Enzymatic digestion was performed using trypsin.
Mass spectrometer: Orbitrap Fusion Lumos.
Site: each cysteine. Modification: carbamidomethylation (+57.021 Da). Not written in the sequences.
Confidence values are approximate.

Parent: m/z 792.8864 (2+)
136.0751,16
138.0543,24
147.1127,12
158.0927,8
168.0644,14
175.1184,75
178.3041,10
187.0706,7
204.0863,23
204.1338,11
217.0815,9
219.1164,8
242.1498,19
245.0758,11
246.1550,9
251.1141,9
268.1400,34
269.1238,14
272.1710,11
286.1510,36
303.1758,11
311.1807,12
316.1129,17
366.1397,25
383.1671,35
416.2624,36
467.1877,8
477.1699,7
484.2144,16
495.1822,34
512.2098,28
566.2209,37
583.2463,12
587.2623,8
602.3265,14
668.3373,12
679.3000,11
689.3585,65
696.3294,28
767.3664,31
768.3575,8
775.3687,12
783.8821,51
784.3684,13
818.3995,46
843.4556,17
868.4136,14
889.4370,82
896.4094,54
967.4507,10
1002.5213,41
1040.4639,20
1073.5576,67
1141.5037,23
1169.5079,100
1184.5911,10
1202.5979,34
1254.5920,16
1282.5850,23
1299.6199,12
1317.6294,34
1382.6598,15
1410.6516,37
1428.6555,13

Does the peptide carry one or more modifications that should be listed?
Yes; cyclisation to pyroglutamate on the N-terminus.

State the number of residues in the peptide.
It has 14 residues.

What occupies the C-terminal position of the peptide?
R (arginine).

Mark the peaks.
175.1184 is y1+; 303.1758 is y2+; 416.2624 is y3+; 602.3265 is y5+; 689.3585 is y6+; 818.3995 is y7+; 889.4370 is y8+; 1002.5213 is y9+; 1073.5576 is y10+; 1202.5979 is y11+; 1317.6294 is y12+; 268.1400 is b2+; 383.1671 is b3+; 512.2098 is b4+; 583.2463 is b5+; 696.3294 is b6+; 767.3664 is b7+; 896.4094 is b8+; 1040.4639 is b10+; 1169.5079 is b11+; 1282.5850 is b12+; 1410.6516 is b13+; 158.0927 is y1-NH3+; 286.1510 is y2-NH3+; 1184.5911 is y11-H2O+; 1299.6199 is y12-H2O+; 251.1141 is b2-NH3+; 366.1397 is b3-NH3+; 495.1822 is b4-NH3+; 566.2209 is b5-NH3+; 679.3000 is b6-NH3+; 484.2144 is a4+; 668.3373 is a6+; 868.4136 is a8+; 1141.5037 is a11+; 1254.5920 is a12+; 1382.6598 is a13+; 783.8821 is precursor-H2O++; 784.3684 is precursor-NH3++; 187.0706 is GE internal; 217.0815 is ES internal; 242.1498 is LQ internal; 245.0758 is DE internal; 316.1129 is DEA internal

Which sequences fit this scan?
  [Gln->pyro-Glu]-QRDEALAESGELQR - 0.99

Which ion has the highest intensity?
The peak at m/z 1169.5079 comes from b11+, that is, the first 11 residues (QRDEALAESGE), charge 1+.